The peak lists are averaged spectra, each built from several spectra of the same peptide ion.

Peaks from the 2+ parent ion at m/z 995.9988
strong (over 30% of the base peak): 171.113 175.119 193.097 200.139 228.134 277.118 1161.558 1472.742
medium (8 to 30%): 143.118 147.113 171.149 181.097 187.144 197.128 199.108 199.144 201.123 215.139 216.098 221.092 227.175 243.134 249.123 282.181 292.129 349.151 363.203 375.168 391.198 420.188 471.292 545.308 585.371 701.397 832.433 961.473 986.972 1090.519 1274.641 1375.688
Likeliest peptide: AVGYQPTLAEEMGVLQER (high)
Mods: none
Calculated monoisotopic mass: 1989.9830 Da
Intensity explained: 74%
Cleavages seen: 13 of 17
Peak identities:
m/z 175.119: y1
m/z 545.308: y4
m/z 701.397: y6
m/z 832.433: y7
m/z 961.473: y8
m/z 1090.519: y9
m/z 1161.558: y10
m/z 1274.641: y11
m/z 1375.688: y12
m/z 1472.742: y13
m/z 171.113: b2
m/z 228.134: b3
m/z 391.198: b4
m/z 143.118: a2
m/z 200.139: a3
m/z 363.203: a4
m/z 181.097: PT-H2O internal
m/z 187.144: TL-CO internal
m/z 193.097: GY-CO internal
m/z 197.128: TL-H2O internal
m/z 199.108: PT internal
m/z 215.139: TL internal
m/z 221.092: GY internal
m/z 292.129: YQ internal
m/z 349.151: GYQ internal

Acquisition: The material is from Escherichia coli. Fragmentation mode: HCD.